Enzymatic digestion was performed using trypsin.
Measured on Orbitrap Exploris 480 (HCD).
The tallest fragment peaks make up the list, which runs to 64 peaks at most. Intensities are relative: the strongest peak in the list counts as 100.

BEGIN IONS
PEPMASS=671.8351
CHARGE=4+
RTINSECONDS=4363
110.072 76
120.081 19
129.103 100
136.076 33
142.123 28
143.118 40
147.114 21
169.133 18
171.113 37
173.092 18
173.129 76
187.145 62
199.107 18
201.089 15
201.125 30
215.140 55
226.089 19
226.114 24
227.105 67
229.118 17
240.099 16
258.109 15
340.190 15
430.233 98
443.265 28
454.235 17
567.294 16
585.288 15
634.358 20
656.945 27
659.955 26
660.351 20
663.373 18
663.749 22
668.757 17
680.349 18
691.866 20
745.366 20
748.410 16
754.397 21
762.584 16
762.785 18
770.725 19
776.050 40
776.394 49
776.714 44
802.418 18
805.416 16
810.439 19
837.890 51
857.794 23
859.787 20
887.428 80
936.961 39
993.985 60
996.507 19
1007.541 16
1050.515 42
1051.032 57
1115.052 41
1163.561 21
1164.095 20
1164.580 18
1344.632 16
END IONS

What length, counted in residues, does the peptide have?
23 residues.

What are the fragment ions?
147.114: y1
430.233: y4
567.294: y5
837.890: y13 2+
887.428: y14 2+
936.961: y15 2+
993.985: y16 2+
1050.515: y17 2+
1115.052: y18 2+
1163.561: y19 2+
776.050: y19 3+
215.140: b2
585.288: b6
129.103: y1-H2O
187.145: a2
340.190: int. PEI
454.235: int. PEIN
110.072: H immonium
136.076: Y immonium

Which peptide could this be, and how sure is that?
ITGSPEINVVWYRNDMELHPGEK
Probability correct: 99%

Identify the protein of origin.
Titin (TTN, A0ABM5EUM0, Pogona vitticeps), residues 6641 to 6663.

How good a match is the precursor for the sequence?
The mass error is +1.8 ppm, as the calculated m/z is 671.8339.

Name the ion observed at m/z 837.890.
At m/z 837.890 the ion is y13 2+, which denotes the last 13 residues (WYRNDMELHPGEK), charge 2+.